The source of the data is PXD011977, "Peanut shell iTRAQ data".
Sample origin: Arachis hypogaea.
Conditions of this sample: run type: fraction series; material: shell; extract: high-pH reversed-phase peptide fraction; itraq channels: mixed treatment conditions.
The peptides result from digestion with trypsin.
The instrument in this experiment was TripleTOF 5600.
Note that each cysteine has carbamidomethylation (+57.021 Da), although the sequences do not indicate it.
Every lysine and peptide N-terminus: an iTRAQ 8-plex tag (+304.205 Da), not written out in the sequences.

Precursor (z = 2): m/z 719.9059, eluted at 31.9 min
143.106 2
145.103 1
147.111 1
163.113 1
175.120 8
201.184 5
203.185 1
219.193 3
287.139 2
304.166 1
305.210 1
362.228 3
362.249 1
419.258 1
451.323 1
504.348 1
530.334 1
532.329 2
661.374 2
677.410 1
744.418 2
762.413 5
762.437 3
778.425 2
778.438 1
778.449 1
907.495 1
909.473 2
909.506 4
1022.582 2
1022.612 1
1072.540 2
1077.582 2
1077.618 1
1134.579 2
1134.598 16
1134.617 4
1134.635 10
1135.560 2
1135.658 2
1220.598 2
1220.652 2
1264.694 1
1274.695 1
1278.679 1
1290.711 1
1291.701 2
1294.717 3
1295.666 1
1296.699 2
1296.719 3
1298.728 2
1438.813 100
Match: GGIETFLIER [almost certain]
PTMs: only the fixed ones
Molecular formula: C58[13C]7H107N16[15N]O19
Monoisotopic mass: 1437.8134 Da
Precursor mass error: -11.2 ppm
Explained intensity: 17%
Cleavages seen: 9 of 9
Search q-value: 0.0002
Neutral mass: 1437.797 Da
Residues whose order the peaks leave open: none
Interpreted peaks:
mz,ion
175.120,y(1)
304.166,y(2)
530.334,y(4)
677.410,y(5)
778.449,y(6)
907.495,y(7)
1077.582,y(9)
362.228,b(1)
419.258,b(2)
661.374,b(4)
762.437,b(5)
909.506,b(6)
1022.582,b(7)
1135.658,b(8)
1264.694,b(9)
287.139,y(2)-NH3
744.418,b(5)-H2O
504.348,a(3)